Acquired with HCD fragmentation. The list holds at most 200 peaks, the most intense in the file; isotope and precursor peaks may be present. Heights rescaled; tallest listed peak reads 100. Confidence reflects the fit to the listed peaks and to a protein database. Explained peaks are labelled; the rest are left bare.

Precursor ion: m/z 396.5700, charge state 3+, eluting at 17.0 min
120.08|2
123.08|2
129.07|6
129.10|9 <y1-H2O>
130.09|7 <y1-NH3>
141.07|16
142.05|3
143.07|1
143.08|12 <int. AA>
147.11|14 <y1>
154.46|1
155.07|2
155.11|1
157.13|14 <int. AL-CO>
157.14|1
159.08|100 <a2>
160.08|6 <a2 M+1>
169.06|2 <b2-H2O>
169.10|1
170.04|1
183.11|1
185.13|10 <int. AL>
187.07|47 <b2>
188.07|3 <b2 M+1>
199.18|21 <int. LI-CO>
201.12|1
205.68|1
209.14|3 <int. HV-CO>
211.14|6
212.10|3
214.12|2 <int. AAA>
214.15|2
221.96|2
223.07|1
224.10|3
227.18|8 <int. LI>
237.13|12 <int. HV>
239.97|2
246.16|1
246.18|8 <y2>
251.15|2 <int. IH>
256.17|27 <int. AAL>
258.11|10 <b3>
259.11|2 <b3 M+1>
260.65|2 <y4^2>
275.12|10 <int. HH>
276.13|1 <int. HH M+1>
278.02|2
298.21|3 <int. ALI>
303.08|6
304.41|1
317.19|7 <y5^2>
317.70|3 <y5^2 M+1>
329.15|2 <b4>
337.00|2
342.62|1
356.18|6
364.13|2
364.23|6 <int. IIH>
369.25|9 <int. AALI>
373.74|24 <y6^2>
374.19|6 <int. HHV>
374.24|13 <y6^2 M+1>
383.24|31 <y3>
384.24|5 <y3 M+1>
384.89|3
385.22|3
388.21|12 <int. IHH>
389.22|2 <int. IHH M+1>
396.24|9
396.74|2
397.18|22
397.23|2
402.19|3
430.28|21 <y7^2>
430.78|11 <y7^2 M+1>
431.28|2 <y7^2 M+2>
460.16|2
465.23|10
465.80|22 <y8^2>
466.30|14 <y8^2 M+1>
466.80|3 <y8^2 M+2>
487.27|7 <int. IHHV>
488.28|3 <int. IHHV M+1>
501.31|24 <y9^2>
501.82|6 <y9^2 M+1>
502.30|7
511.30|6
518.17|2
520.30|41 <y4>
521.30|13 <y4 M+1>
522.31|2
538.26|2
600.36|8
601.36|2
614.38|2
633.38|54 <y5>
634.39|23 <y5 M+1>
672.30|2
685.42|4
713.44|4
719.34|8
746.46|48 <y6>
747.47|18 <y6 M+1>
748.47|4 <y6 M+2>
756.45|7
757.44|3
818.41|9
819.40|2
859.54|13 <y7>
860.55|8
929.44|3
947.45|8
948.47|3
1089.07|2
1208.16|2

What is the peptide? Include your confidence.
DAAALIIHHVK (0.99)

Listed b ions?
b2, b3 and b4.

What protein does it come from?
Paired amphipathic helix protein Sin3a (SIN3A, Q96ST3), residues 789 to 799.

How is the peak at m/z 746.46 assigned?
It is y6 at m/z 746.46: the last 6 residues (IIHHVK), charge 1+.